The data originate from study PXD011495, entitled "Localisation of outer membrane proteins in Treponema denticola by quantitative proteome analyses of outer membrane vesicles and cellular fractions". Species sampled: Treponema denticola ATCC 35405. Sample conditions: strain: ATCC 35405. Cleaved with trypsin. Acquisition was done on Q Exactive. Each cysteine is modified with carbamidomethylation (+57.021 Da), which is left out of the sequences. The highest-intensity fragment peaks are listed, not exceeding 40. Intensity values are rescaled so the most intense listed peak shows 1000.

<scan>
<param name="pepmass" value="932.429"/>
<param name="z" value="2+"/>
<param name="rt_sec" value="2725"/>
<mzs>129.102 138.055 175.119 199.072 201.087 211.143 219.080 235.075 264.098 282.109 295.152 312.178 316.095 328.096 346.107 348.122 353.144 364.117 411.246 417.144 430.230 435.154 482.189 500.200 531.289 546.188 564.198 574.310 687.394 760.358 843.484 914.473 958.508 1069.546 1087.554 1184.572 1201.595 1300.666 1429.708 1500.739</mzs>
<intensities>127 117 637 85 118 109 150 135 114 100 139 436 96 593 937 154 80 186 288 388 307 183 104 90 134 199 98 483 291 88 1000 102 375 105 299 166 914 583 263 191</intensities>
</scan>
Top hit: ESM(+15.99)AEVNEDGVIYVHR
Reliability: firm, 99%
Chemical formula: C78H122N22O29S
Explained intensity: 81%
Cleavages seen: 12 of 15
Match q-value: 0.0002
Protein match: Lipoprotein (TDE_2390, Q73JM7)
Protein positions: 50-65
Taxon: Treponema denticola
Assigned peaks: 843.484 y7 | 346.107 b3-H2O | 1201.595 y10 | 175.119 y1 | 1300.666 y11 | 574.310 y4 | 312.178 y2 | 417.144 b4-H2O | 958.508 y8 | 1087.554 y9 | 687.394 y5 | 411.246 y3 | 1429.708 y12 | 546.188 b5-H2O | 1500.739 y13 | 364.117 b3 | 435.154 b4 | 1184.572 y10-NH3 | 348.122 int. M(+15.99)AE | 219.080 int. M(+15.99)A | 295.152 y2-NH3 | 235.075 int. SM(+15.99) | 201.087 int. AE | 1069.546 y9-H2O | 564.198 b5 | 500.200 b5-CH4SO | 199.072 b2-H2O